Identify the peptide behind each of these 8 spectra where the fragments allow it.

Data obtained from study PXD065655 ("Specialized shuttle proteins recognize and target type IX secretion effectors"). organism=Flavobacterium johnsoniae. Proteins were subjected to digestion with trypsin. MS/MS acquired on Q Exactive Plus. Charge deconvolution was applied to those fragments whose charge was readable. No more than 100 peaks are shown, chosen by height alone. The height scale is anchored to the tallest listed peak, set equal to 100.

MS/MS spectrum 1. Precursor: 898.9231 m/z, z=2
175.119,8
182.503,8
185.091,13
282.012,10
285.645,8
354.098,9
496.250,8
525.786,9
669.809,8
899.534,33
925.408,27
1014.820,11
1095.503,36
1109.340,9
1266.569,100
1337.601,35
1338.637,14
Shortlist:
  GSITTAGNGLEQD[Carbamidomethyl]GTYR (prob. 20%)
  GSITTAGNGLE[Carbamidomethyl]QDGTYR (prob. 15%)
  something unlisted (prob. 65%)
Too few site-determining ions to place the modification firmly.
Measured neutral mass: 1795.832 Da
Marked peaks, taking the likeliest candidate: 175.119 y1, 496.250 y4, 925.408 y7, 1095.503 y9, 1266.569 y11, 1337.601 y12

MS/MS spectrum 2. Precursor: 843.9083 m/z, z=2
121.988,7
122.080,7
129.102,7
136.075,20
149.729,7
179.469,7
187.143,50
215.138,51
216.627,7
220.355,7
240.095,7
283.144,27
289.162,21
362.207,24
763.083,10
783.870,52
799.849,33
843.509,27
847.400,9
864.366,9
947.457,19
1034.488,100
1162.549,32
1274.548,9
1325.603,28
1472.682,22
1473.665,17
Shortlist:
  TIFYQSTE[Carbamidomethyl]NGSINR (prob. 35%)
  something unlisted (prob. 65%)
Measured neutral mass: 1685.802 Da
Marked peaks: 136.075 Imm-Y, 187.143 a2, 215.138 b2, 289.162 y2, 362.207 b3, 947.457 y8, 1034.488 y9, 1162.549 y10, 1325.603 y11, 1472.682 y12

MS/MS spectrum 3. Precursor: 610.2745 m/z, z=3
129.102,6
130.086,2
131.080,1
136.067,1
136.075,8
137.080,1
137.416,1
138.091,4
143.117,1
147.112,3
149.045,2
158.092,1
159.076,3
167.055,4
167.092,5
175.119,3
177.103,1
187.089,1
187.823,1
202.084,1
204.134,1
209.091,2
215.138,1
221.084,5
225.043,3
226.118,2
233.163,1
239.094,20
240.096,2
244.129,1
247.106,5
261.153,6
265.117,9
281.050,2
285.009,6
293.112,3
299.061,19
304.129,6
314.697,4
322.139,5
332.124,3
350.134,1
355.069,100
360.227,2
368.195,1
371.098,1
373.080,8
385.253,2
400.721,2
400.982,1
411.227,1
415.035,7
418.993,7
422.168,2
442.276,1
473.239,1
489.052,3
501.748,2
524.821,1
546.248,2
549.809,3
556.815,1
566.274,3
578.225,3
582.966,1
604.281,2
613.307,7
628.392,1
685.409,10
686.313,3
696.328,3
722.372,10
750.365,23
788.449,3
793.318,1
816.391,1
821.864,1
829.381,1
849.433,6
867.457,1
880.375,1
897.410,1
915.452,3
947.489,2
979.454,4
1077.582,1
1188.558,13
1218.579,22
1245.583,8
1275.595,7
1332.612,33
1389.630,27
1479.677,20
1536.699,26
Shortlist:
  EYFGSGGESDD[Carbamidomethyl]SRPIR (prob. 60%)
  something unlisted (prob. 40%)
Measured neutral mass: 1827.802 Da
Marked peaks: 136.075 Imm-Y, 137.080 Imm-Y+i, 158.092 y1-NH3, 175.119 y1, 202.084 internal-GSG, 265.117 a2, 293.112 b2, 314.697 y5^2, 385.253 y3, 400.721 y6^2, 422.168 b3-H2O, 501.748 y8^2, 566.274 y9^2, 628.392 y5, 686.313 y13-H2O^2, 915.452 y7, 1188.558 y10, 1245.583 y11, 1332.612 y12, 1389.630 y13, 1536.699 y14

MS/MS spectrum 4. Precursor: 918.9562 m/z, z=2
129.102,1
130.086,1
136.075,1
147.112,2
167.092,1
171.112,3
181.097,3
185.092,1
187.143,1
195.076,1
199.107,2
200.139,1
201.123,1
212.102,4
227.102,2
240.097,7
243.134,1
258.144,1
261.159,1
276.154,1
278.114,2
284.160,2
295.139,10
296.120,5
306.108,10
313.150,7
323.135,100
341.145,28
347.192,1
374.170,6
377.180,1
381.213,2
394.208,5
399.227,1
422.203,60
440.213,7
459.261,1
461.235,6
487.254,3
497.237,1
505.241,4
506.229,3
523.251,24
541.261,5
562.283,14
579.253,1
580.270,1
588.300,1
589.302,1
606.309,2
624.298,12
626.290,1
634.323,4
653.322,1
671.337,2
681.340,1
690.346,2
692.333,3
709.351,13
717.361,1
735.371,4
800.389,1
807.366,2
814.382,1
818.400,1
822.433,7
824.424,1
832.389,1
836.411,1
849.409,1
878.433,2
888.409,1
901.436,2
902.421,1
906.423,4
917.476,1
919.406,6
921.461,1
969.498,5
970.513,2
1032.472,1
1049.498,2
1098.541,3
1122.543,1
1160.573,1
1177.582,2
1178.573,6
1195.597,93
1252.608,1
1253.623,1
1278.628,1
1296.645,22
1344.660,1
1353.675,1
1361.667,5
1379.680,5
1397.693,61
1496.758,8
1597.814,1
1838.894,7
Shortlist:
  [Formyl]-NPTVTTPEFLFTNAEK (prob. 90%)
Calculated mass: 1835.8941 Da
Matched intensity: 83%
Backbone bonds with an ion: 14 of 15
Taxon: Flavobacterium johnsoniae
Measured neutral mass: 1835.898 Da
Residues the ladder does not order: N1-P2
Marked peaks: 129.102 y1-H2O, 130.086 y1-NH3, 147.112 y1, 171.112 internal-PT-CO, 181.097 internal-PT-H2O, 199.107 internal-PT, 201.123 internal-TV, 212.102 a2, 227.102 internal-PE, 240.097 b2, 258.144 y2-H2O, 261.159 internal-FL, 276.154 y2, 313.150 a3, 323.135 b3-H2O, 341.145 b3, 347.192 y3, 374.170 internal-PEF, 422.203 b4-H2O, 440.213 b4, 461.235 y4, 487.254 internal-PEFL, 523.251 b5-H2O, 541.261 b5, 562.283 y5, 589.302 y10-H2O^2, 624.298 b6-H2O, 634.323 internal-PEFLF, 690.346 y12-H2O^2, 709.351 y6, 735.371 internal-PEFLFT, 822.433 y7, 969.498 y8, 1098.541 y9, 1177.582 y10-H2O, 1178.573 y10-NH3, 1195.597 y10, 1278.628 y11-H2O, 1296.645 y11, 1379.680 y12-H2O, 1397.693 y12, 1496.758 y13, 1597.814 y14

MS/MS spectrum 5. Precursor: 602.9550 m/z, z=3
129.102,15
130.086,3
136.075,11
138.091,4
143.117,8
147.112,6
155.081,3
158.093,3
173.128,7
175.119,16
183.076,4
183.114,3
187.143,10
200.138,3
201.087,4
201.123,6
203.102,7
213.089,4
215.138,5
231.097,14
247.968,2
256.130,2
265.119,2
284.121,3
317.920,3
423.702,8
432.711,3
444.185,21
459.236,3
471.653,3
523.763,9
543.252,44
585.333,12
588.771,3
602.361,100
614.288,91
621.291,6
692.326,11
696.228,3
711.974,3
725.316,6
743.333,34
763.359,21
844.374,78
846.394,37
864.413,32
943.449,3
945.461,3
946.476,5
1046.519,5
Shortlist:
  KYEAEAATVTEAVN[Ammonia-loss]GDR (prob. 70%)
  something unlisted (prob. 30%)
Measured neutral mass: 1805.843 Da
Marked peaks: 136.075 Imm-Y, 158.093 y1-NH3, 173.128 internal-TV-CO, 175.119 y1, 183.076 internal-EA-H2O, 183.114 internal-TV-H2O, 201.087 internal-EA, 201.123 internal-TV, 203.102 internal-TE-CO, 213.089 internal-TE-H2O, 231.097 internal-TE, 423.702 b8-H2O^2, 432.711 b8^2, 444.185 y4, 523.763 b10-H2O^2, 543.252 y5, 588.771 b11-NH3^2, 614.288 y6, 621.291 b5, 692.326 b6, 725.316 y7-H2O, 743.333 y7, 763.359 b7, 844.374 y8, 846.394 b8-H2O, 864.413 b8, 943.449 y9, 945.461 b9-H2O, 1046.519 b10-H2O

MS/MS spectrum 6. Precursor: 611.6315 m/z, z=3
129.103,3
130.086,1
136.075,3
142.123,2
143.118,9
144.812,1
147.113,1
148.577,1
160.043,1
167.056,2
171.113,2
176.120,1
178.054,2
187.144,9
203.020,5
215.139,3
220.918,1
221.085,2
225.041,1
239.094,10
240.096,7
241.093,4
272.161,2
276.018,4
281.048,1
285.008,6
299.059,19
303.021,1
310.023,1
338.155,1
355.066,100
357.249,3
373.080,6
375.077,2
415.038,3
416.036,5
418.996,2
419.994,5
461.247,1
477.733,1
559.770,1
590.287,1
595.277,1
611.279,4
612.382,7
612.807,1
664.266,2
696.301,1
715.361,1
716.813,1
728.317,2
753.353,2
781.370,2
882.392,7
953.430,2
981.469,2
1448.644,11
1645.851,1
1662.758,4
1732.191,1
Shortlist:
  GITINTS[Formyl]HVEYETANR (prob. 30%)
  GITINT[Formyl]SHVEYETANR (prob. 10%)
  something unlisted (prob. 60%)
Too few site-determining ions to place the modification firmly.
Measured neutral mass: 1831.873 Da
Marked peaks, taking the likeliest candidate: 136.075 Imm-Y, 143.118 a2, 171.113 b2, 272.161 b3, 461.247 y4, 559.770 y9^2, 590.287 y5, 715.361 b7, 753.353 y6, 781.370 y13^2, 882.392 y7, 981.469 y8, 1448.644 y12, 1662.758 y14

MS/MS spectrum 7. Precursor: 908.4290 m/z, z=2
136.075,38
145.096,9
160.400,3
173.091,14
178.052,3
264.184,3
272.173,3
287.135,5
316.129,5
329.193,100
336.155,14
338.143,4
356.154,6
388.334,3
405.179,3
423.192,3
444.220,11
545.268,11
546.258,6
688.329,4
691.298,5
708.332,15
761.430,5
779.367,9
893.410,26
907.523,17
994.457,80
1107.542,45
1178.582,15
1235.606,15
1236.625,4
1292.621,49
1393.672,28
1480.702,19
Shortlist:
  TAYSTGGAITNAYTN[Deamidated]GPR (prob. 99%)
Calculated mass: 1814.8435 Da
Matched intensity: 90%
Backbone bonds with an ion: 15 of 17
Taxon: Flavobacterium johnsoniae
Measured neutral mass: 1814.843 Da
Residues the ladder does not order: T1-A2, P17-R18
Marked peaks: 136.075 Imm-Y, 145.096 a2, 173.091 b2, 272.173 y2, 287.135 internal-TNA, 329.193 y3, 336.155 b3, 405.179 b4-H2O, 444.220 y4, 545.268 y5, 688.329 y14-H2O^2, 691.298 b8-H2O, 708.332 y6, 779.367 y7, 893.410 y8, 994.457 y9, 1107.542 y10, 1178.582 y11, 1235.606 y12, 1292.621 y13, 1393.672 y14, 1480.702 y15

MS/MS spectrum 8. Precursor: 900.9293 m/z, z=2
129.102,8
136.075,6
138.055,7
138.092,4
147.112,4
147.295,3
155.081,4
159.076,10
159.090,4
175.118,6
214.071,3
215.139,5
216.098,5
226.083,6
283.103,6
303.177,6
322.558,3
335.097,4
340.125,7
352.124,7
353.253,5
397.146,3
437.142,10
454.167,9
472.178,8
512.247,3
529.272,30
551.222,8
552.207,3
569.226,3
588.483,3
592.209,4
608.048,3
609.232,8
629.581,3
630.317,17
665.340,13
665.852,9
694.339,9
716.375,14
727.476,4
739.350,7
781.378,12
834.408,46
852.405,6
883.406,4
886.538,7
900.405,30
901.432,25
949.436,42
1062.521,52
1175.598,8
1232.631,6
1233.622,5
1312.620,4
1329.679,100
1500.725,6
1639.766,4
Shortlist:
  E[Carbamidomethyl]NGNPGLIDGFTPEQR (prob. 65%)
  [Carbamidomethyl]-ENGNPGLIDGFTPEQR (prob. 5%)
  something unlisted (prob. 30%)
Too few site-determining ions to place the modification firmly.
Measured neutral mass: 1799.844 Da
Marked peaks, taking the likeliest candidate: 155.081 internal-PG, 159.076 a1, 175.118 y1, 283.103 b2-H2O, 303.177 y2, 340.125 b3-H2O, 454.167 b4-H2O, 472.178 b4, 512.247 y4-NH3, 529.272 y4, 551.222 b5-H2O, 552.207 b5-NH3, 569.226 b5, 609.232 b6-NH3, 630.317 y5, 665.340 y12^2, 834.408 y7, 852.405 b8, 949.436 y8, 1062.521 y9, 1175.598 y10, 1232.631 y11, 1329.679 y12, 1500.725 y14